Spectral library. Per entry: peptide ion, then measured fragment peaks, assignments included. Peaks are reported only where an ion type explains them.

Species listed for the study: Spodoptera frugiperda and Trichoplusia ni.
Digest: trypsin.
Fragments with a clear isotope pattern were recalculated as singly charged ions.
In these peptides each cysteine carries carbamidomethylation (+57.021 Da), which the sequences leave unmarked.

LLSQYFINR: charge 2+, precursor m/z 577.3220
mz 120.081 intens 0.031 <F immonium>
mz 136.076 intens 0.035 <Y immonium>
mz 175.119 intens 0.032 <y_1>
mz 199.181 intens 0.328 <a_2>
mz 216.098 intens 0.080 <int SQ>
mz 227.176 intens 0.130 <b_2>
mz 289.163 intens 0.044 <y_2>
mz 296.198 intens 0.012 <b_3-H2O>
mz 314.208 intens 0.014 <b_3>
mz 379.162 intens 0.033 <int SQY>
mz 402.246 intens 0.061 <y_3>
mz 549.316 intens 0.175 <y_4>
mz 712.380 intens 0.430 <y_5>
mz 823.410 intens 0.052 <y_6-NH3>
mz 840.431 intens 0.145 <y_6>
mz 910.450 intens 0.048 <y_7-NH3>
mz 927.470 intens 1.000 <y_7>
mz 1040.555 intens 0.111 <y_8>
Assignment confidence: secure

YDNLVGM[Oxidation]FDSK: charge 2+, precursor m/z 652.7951
mz 120.081 intens 0.119 <F immonium>
mz 136.076 intens 0.867 <Y immonium>
mz 200.139 intens 0.237 <int NL-CO>
mz 228.134 intens 0.073 <int NL>
mz 230.078 intens 0.065 <int DN>
mz 234.145 intens 0.252 <y_2>
mz 251.104 intens 0.229 <a_2>
mz 279.097 intens 0.471 <b_2>
mz 343.163 intens 0.087 <int DNL>
mz 393.139 intens 0.626 <b_3>
mz 478.232 intens 0.110 <y_4-H2O>
mz 496.243 intens 0.247 <y_4>
mz 506.227 intens 0.124 <b_4>
mz 636.299 intens 0.509 <y_6-CH4SO>
mz 700.299 intens 1.000 <y_6>
mz 735.366 intens 0.758 <y_7-CH4SO>
mz 799.366 intens 0.889 <y_7>
mz 912.450 intens 0.101 <y_8>
mz 1026.483 intens 0.201 <y_9>
mz 1141.530 intens 0.069 <y_10>
Assignment confidence: secure

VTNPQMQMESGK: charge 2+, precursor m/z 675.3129
mz 147.113 intens 0.050 <y_1>
mz 173.128 intens 0.032 <a_2>
mz 183.113 intens 0.148 <b_2-H2O>
mz 201.124 intens 0.049 <b_2>
mz 226.119 intens 0.076 <int PQ>
mz 551.247 intens 0.042 <y_5>
mz 810.353 intens 0.216 <y_7>
mz 938.403 intens 0.079 <y_8>
mz 1035.458 intens 1.000 <y_9>
mz 1149.507 intens 0.051 <y_10>
Assignment confidence: secure

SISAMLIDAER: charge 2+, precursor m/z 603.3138
mz 159.077 intens 0.021 <int SA>
mz 173.129 intens 0.537 <a_2>
mz 175.119 intens 0.056 <y_1>
mz 183.113 intens 0.017 <b_2-H2O>
mz 201.124 intens 0.163 <b_2>
mz 270.145 intens 0.091 <b_3-H2O>
mz 288.156 intens 0.047 <b_3>
mz 290.117 intens 0.049 <int SAM>
mz 304.165 intens 0.030 <y_2>
mz 341.182 intens 0.092 <b_4-H2O>
mz 359.193 intens 0.025 <b_4>
mz 375.199 intens 0.166 <y_3>
mz 403.202 intens 0.033 <int ISAM>
mz 472.220 intens 0.031 <b_5-H2O>
mz 847.436 intens 0.327 <y_7>
mz 918.472 intens 0.196 <y_8>
mz 987.492 intens 0.034 <y_9-H2O>
mz 1005.504 intens 1.000 <y_9>
Assignment confidence: secure

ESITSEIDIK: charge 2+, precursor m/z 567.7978
mz 129.103 intens 0.064 <y_1-H2O>
mz 130.086 intens 0.038 <y_1-NH3>
mz 147.113 intens 0.133 <y_1>
mz 173.129 intens 0.075 <int SI-CO>
mz 187.144 intens 0.057 <int IT-CO>
mz 189.088 intens 0.113 <a_2>
mz 199.072 intens 0.137 <b_2-H2O>
mz 201.124 intens 0.051 <int SI>
mz 215.139 intens 0.070 <int IT>
mz 217.082 intens 0.205 <b_2>
mz 260.197 intens 0.281 <y_2>
mz 312.154 intens 0.171 <b_3-H2O>
mz 318.130 intens 0.041 <int TSE>
mz 375.224 intens 0.157 <y_3>
mz 403.217 intens 0.036 <y_7²⁺>
mz 413.203 intens 0.191 <b_4-H2O>
mz 431.215 intens 0.042 <b_4>
mz 445.193 intens 0.121 <int SEID>
mz 488.308 intens 0.143 <y_4>
mz 617.352 intens 0.191 <y_5>
mz 704.384 intens 0.616 <y_6>
mz 805.432 intens 1.000 <y_7>
mz 918.518 intens 0.168 <y_8>
Assignment confidence: secure